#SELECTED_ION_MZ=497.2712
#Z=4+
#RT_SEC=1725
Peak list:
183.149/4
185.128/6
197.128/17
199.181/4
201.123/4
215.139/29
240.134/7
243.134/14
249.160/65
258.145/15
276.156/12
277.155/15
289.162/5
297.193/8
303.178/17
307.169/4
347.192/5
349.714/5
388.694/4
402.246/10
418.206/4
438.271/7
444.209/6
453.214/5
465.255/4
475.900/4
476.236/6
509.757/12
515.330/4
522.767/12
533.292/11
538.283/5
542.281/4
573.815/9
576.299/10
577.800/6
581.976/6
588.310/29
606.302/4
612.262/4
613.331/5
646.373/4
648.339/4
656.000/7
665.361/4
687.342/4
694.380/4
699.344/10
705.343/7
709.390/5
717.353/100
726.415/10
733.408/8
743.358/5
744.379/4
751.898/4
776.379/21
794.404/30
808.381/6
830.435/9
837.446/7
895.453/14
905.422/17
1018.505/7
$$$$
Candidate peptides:
  AIRDGKDAAQGAVSLSVAEK (probable)
Elemental formula: C83H144N26O30; Calculated mass: 1985.0542 Da; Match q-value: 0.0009; Taxon: Chaetomium thermophilum; Neutral mass: 1985.056 Da
Explained peaks:
y2 +EK 276.156
y3 +A 347.192
y5 +SV 533.292
y6 +L 646.373
y7 +S 733.408
b2 +AI 185.128
b11(2+) 542.281
b12(2+) +A 577.800
y2-H2O 258.145
Probable co-eluting peptide: EILEKNQIIEAEGKDEK/4 at m/z 497.26, with b2 243.134, y5 576.299, y6 705.343, y7 776.379, y8 905.422, y9 1018.505

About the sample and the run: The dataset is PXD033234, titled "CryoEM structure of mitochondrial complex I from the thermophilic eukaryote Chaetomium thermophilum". Sample: Thermochaetoides thermophila. Sample details: material: purified mitochondrial complex I. The digesting enzyme was trypsin. Spectra were acquired by HCD fragmentation; the instrument was Orbitrap Fusion Lumos.